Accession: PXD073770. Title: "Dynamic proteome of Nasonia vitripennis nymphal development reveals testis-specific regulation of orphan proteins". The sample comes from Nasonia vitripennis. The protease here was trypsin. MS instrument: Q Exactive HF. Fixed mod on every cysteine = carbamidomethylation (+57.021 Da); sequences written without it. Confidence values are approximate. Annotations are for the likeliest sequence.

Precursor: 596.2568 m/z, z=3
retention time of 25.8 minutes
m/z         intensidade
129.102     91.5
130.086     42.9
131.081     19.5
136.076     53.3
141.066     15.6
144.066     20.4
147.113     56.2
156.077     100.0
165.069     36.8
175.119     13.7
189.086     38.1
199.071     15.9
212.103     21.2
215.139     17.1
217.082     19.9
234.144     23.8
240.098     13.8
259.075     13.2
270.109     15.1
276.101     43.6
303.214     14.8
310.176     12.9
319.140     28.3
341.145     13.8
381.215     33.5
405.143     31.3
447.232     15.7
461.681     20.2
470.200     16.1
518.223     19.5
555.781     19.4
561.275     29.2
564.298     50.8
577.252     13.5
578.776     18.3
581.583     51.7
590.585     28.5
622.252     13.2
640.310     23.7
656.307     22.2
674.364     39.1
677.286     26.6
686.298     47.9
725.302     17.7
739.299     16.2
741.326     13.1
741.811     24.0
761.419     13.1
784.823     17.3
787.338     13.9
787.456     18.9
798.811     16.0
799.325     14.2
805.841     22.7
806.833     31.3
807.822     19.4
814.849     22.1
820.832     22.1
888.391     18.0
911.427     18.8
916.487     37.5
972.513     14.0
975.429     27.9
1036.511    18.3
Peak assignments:
y1-H2O: 129.102
y1: 147.113
Imm-Y: 136.076
y11++: 686.298
y1-NH3: 130.086
p-NH3+++: 590.585
y11-H2O++: 677.286
y12-NH3++: 741.811
y13-H2O++: 805.841
b14++: 820.832
y13++: 814.849
b9++: 461.681
a2: 131.081
b13++: 739.299
b2-H2O: 141.066
b3-H2O: 270.109
y14+++: 577.252
y12-H2O++: 741.326
y2: 310.176
Best match: GTEQPEGGKYQTYYK and a calcium ion in place of two protons (+37.947 Da), position not fixed by the fragments
How sure: 40%
Competing matches: none close
Neutral mass: 1785.749 Da